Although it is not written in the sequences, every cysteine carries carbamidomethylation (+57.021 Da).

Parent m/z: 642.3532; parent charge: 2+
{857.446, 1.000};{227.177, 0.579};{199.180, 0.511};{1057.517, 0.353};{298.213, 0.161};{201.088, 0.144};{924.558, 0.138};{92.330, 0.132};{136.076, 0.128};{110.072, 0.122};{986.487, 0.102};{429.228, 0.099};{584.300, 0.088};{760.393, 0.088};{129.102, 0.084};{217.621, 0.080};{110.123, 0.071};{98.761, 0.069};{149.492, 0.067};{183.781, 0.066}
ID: LLAEPAGSLAGER [highly likely]
Mods: none
Molecular formula: C55H94N16O19
Precursor error: +2.9 ppm
Share of listed intensity explained: 74%
Bond coverage: 4 of 12
Source protein: Inositol-tetrakisphosphate 1-kinase (Itpk1, Q8BYN3)
Location: 341-353
Residues whose order the peaks leave open: A6-R13
Explained peaks:
y9	857.446
b2	227.177
a2	199.180
y11	1057.517
b3	298.213
internal-AE	201.088
y10	986.487
y9++	429.228
y8	760.393

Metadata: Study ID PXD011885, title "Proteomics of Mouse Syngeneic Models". Sampled organism(s): Mus musculus. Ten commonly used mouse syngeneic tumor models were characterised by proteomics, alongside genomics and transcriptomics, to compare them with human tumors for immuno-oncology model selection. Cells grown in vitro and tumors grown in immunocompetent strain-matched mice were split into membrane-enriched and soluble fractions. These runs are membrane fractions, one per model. Sample details: strain: F9; tumor type: teratocarcinoma; extract: membrane-enriched fraction. Protease used: trypsin. Fragmentation: HCD; instrument: Q Exactive.